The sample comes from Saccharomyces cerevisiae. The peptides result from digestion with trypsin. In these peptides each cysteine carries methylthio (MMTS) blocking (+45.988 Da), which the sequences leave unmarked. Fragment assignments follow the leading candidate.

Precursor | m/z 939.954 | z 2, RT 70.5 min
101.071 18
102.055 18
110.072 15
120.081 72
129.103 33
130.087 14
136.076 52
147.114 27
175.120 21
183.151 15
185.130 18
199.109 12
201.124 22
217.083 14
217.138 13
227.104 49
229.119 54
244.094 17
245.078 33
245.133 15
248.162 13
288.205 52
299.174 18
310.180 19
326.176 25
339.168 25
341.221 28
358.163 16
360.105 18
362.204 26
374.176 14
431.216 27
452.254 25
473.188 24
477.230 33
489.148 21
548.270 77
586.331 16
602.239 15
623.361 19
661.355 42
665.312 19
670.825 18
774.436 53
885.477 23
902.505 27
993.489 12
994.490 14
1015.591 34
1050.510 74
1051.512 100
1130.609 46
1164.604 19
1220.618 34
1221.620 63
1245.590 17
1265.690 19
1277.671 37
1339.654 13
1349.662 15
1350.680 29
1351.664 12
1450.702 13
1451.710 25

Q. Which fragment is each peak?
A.
ion	m/z
y1	147.11
y2	248.16
y3	362.20
y4	477.23
y5	548.27
y6	661.36
y7	774.44
y8	902.51
y9	1015.59
y10	1130.61
y11	1277.67
b2	229.12
b3	358.16
b4	473.19
b5	602.24
y1-H2O	129.10
y1-NH3	130.09
y8-NH3	885.48
a2	201.12
int(DED)	360.11
int(DEDE)	489.15
imm(Q)	101.07
imm(E)	102.06
imm(F)	120.08

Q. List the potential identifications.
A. LDEDEFDLQLIADNTK
Conf.: 0.99
Another precursor seems to contribute: IANETEGIGSQIMMDLR, 2+, precursor 939.46. Ions: y1 175.12, b2 185.13, y2 288.21, b3 299.17, y5 665.31, y8 993.49, y9 1050.51, y11 1220.62, y12 1349.66, y13 1450.70